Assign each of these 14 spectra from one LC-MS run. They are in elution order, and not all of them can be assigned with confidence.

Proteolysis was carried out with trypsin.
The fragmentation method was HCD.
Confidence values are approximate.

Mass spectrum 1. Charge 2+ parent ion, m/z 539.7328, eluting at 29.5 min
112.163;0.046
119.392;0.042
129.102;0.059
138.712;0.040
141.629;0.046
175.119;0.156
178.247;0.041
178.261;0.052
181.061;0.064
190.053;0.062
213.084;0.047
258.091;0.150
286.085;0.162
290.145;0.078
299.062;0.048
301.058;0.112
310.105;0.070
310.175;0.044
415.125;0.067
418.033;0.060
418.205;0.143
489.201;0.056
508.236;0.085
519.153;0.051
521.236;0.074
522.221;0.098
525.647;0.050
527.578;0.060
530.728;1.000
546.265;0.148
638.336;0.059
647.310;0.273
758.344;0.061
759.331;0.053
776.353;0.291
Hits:
  QC[+71.0371]ETQQDR | 90%
Labelled peaks: y1 175.12, b2-NH3 286.09, y2 290.15, b3-NH3 415.13, y3 418.21, prec-H2O²⁺ 530.73, y4 546.27, y5 647.31, y6-H2O 758.34, y6-NH3 759.33, y6 776.35

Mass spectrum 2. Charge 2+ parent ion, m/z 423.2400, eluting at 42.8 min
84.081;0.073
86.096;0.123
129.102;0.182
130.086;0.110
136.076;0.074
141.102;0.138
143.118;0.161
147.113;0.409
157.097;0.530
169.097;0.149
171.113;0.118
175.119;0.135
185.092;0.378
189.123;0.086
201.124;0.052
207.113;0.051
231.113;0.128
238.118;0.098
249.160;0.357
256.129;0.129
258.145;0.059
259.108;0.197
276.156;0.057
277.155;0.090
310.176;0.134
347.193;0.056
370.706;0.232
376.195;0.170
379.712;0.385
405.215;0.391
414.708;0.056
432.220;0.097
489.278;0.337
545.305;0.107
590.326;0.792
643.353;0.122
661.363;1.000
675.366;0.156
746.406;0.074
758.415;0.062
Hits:
  VASGAIAEK | 99%
Modifications: none; Mass error: +0.0 ppm
Labelled peaks: immonium K-NH3 84.08, immonium L/I 86.10, y1-H2O 129.10, y1-NH3 130.09, a2 143.12, y1 147.11, b2 171.11, b3 258.15, y2 276.16, y3 347.19, y7 675.37, y8 746.41

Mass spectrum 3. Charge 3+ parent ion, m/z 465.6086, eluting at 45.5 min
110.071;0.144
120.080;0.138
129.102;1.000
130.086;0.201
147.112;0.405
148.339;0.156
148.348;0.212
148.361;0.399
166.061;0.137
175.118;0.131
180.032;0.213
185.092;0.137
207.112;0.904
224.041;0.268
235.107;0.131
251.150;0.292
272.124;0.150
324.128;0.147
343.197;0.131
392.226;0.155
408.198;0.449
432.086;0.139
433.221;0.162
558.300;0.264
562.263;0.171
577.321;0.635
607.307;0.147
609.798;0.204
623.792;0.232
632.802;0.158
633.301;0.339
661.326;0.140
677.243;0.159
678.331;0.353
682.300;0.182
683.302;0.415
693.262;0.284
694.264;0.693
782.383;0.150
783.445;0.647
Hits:
  LKPSSVPKPSQAR | 90%
Modifications: none; Mass error: -0.1 ppm
Labelled peaks: y1 175.12, y7²⁺ 392.23, y5 558.30, y11²⁺ 577.32, y7 783.45

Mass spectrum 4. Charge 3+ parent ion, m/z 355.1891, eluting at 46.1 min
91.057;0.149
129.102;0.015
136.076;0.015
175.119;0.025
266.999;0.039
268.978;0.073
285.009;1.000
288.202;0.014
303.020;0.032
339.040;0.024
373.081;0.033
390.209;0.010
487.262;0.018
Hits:
  AKDYVPSQR | 90%
Modifications: none; Mass error: -0.3 ppm
Labelled peaks: immonium Y 136.08, y1 175.12, y3 390.21, y4 487.26

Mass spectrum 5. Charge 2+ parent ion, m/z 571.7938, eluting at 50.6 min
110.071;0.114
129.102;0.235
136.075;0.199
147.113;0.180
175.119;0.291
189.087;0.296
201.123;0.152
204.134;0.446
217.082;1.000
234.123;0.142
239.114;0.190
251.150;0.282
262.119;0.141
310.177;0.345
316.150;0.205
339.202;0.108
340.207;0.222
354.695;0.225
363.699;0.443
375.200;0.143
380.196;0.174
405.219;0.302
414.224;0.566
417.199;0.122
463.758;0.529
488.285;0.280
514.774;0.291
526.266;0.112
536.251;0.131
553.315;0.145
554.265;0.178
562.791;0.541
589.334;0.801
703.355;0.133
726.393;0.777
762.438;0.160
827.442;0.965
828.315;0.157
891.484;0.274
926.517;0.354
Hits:
  SEVTHTLAER | 99%
Modifications: none; Mass error: +0.3 ppm
Labelled peaks: immonium H 110.07, y1 175.12, a2 189.09, internal VT 201.12, b2 217.08, internal TH 239.11, b3 316.15, y6-H2O²⁺ 354.70, y6²⁺ 363.70, y3 375.20, y7-H2O²⁺ 405.22, y7²⁺ 414.22, b4 417.20, y8²⁺ 463.76, y4 488.29, a5 526.27, b5-H2O 536.25, b5 554.27, prec-H2O²⁺ 562.79, y5 589.33, y6 726.39, y7 827.44, y8 926.52

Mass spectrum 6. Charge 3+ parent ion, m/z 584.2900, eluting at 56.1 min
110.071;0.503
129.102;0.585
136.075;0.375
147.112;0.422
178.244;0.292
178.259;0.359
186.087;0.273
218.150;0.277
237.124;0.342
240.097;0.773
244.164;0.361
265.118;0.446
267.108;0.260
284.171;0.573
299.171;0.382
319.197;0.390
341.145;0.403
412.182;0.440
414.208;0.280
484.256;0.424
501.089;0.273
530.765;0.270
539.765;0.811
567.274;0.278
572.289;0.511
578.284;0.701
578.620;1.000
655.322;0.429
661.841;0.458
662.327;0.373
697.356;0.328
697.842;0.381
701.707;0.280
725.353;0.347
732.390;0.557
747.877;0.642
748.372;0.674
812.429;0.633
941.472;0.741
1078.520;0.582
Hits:
  QQTAMIHESLQAEHK | 99%
Modifications: none; Mass error: +0.8 ppm
Labelled peaks: immonium H 110.07, y1-H2O 129.10, y1 147.11, b2-NH3 240.10, internal HE 267.11, y2 284.17, b3-NH3 341.15, b4-NH3 412.18, y4 484.26, y9-H2O²⁺ 530.77, y9²⁺ 539.77, prec-H2O³⁺ 578.28, prec-NH3³⁺ 578.62, b6-H2O 655.32, y11²⁺ 661.84, y12²⁺ 697.36, b13-H2O²⁺ 725.35, y13²⁺ 747.88, y13²⁺ isotope 748.37, y7 812.43, y8 941.47, y9 1078.52

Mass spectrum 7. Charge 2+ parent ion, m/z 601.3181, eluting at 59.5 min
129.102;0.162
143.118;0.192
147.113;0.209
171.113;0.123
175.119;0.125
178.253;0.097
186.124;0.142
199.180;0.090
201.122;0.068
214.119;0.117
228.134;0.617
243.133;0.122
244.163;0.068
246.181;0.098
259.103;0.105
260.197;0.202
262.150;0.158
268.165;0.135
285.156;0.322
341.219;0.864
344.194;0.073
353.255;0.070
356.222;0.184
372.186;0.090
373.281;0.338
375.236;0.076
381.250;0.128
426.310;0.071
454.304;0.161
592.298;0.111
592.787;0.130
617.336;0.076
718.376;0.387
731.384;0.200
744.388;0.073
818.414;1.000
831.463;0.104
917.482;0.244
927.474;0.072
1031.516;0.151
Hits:
  GLNVSNNQISR | 99%
Modifications: none; Mass error: +0.5 ppm
Labelled peaks: a2 143.12, b2 171.11, y1 175.12, y2 262.15, b3 285.16, y3 375.24, y5 617.34, y6 731.38, y7 818.41, y8 917.48, y9 1031.52

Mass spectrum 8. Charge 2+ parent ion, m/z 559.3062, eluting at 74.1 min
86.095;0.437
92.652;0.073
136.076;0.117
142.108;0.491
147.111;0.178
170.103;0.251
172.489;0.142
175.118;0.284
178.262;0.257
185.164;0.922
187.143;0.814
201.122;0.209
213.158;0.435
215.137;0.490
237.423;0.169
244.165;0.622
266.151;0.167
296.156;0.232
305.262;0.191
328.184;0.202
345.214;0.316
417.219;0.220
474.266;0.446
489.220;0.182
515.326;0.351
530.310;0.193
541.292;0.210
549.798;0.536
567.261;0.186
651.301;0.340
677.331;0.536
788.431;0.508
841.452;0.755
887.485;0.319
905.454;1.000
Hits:
  LVDIM[+15.9949]INQR | 99%
Modifications: oxidation on M5; Mass error: +1.5 ppm
Labelled peaks: immonium L/I 86.10, y1 175.12, a2 185.16, b2 213.16, b3 328.18, y3 417.22, y5 677.33, y7-CH4SO 841.45, y7 905.45

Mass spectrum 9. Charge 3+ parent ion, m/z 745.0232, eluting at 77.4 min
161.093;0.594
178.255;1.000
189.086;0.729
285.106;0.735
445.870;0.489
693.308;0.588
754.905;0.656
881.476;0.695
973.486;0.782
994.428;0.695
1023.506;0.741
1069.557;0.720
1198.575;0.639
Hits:
  TSTSSM[+15.9949]DPVIESTGSSFLDKK | 60%
Labelled peaks: a2 161.09, b2 189.09, y8 881.48, y10 1069.56, y11 1198.58

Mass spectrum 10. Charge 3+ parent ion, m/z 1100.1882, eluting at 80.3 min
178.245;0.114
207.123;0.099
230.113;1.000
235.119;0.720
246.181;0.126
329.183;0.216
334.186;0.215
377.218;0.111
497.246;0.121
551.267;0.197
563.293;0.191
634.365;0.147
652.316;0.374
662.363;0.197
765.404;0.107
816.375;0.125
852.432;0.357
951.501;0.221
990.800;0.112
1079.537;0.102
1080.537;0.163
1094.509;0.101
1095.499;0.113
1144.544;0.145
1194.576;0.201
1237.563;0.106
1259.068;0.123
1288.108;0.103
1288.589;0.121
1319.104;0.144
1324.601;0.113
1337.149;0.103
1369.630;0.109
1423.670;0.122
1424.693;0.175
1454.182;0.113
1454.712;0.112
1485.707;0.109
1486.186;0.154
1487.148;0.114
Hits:
  TQVPHVYTMSPTKEEM[+15.9949]TQNEVSITC[+71.0371]MVK | 85%
  TQVPHVYTM[+15.9949]SPTKEEMTQNEVSITC[+71.0371]MVK | 5%
Labelled peaks, assuming the first: internal PH-CO 207.12, b2 230.11, internal PH 235.12, y2 246.18, b3 329.18, internal VPH 334.19, y3 377.22, y4 551.27, b5 563.29, a6 634.37, y5 652.32, b6 662.36, y6 765.40, y7 852.43, y8 951.50, y25³⁺ 990.80, y9 1080.54, prec-NH3³⁺ 1094.51, b10 1144.54, y10 1194.58, y21²⁺ 1237.56, b22-NH3²⁺ 1259.07, y22²⁺ 1319.10, y12 1423.67, y25²⁺ 1485.71

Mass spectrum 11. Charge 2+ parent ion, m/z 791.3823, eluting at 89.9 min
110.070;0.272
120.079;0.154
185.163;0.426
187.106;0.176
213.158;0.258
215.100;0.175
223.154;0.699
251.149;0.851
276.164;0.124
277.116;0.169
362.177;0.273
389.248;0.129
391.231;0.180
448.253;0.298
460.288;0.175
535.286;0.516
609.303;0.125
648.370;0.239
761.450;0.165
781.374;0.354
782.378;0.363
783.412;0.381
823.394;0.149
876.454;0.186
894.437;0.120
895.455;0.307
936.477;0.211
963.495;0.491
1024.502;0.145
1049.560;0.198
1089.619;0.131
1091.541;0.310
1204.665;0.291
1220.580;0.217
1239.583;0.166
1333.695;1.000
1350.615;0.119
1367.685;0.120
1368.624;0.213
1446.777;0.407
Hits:
  DVFEQSC[+71.0371]ELALTR | 90%
Labelled peaks: immonium F 120.08, a2 187.11, b2 215.10, y2 276.16, b3 362.18, y3 389.25, y4 460.29, prec-H2O²⁺ 782.38, y7 876.45, y8 963.50, y9 1091.54, y10 1220.58, y11-NH3 1350.62

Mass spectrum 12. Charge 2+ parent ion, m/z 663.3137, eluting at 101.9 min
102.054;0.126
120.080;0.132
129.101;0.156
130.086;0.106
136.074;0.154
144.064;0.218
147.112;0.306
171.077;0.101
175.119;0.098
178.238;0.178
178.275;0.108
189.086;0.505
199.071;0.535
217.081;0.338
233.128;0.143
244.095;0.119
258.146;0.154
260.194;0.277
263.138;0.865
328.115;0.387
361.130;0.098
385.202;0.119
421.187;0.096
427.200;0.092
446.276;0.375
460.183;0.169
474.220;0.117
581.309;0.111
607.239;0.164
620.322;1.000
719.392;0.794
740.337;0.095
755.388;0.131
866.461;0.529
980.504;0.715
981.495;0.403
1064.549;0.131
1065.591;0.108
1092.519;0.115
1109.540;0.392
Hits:
  DTENFVC[+71.0371]WLK | 90%
Labelled peaks: immonium E 102.05, immonium F 120.08, y1-H2O 129.10, y1-NH3 130.09, y1 147.11, a2 189.09, b2-H2O 199.07, b2 217.08, y2 260.19, b3-H2O 328.12, internal C[+71.0371]W 361.13, internal FVC[+71.0371] 421.19, y3 446.28, internal C[+71.0371]WL 474.22, b5 607.24, y4 620.32, y5 719.39, y6 866.46, y7 980.50, y8-NH3 1092.52, y8 1109.54

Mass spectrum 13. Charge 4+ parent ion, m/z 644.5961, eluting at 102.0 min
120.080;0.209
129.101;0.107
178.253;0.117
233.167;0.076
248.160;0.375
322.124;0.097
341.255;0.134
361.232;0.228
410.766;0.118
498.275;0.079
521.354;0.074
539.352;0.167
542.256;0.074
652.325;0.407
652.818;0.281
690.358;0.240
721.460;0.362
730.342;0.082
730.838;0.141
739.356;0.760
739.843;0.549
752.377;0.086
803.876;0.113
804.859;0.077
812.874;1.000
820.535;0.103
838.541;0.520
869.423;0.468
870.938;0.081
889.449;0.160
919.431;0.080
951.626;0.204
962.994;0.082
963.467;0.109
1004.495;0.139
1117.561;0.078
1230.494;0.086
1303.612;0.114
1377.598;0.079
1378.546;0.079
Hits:
  KVLPTLSVLFC[+71.0371]GEIDHFKNDTK | 90%
Labelled peaks: immonium F 120.08, y1-H2O 129.10, y2 248.16, internal FC[+71.0371] 322.12, b3 341.26, b7-H2O²⁺ 361.23, b8-H2O²⁺ 410.77, b5-H2O 521.35, b5 539.35, y13³⁺ 542.26, y11²⁺ 652.33, b7-H2O 721.46, y12-H2O²⁺ 730.34, y12-NH3²⁺ 730.84, y13-H2O²⁺ 803.88, y13²⁺ 812.87, b8-H2O 820.54, b8 838.54, y14²⁺ 869.42, y7 889.45, b9 951.63, y8 1004.50, y9 1117.56, y11 1303.61

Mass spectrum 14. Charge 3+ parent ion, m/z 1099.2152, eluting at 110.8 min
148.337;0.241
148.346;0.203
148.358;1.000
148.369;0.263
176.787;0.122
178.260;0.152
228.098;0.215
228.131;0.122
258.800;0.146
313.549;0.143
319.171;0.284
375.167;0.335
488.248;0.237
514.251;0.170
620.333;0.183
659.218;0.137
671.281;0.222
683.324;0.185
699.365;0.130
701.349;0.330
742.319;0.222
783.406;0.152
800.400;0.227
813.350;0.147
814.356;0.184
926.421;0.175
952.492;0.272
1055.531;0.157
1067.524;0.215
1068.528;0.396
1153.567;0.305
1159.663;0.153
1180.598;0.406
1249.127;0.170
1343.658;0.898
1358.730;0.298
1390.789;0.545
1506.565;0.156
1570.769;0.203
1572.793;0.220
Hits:
  TLESGNVVPGGGC[+71.0371]VEAALNIYLDNFATTVGSR | 90%
Labelled peaks: y3 319.17, y6 620.33, b7-H2O 683.32, b7 701.35, b8 800.40, y9 952.49, y10 1067.52, b12 1068.53, y11 1180.60, y12 1343.66, y14 1570.77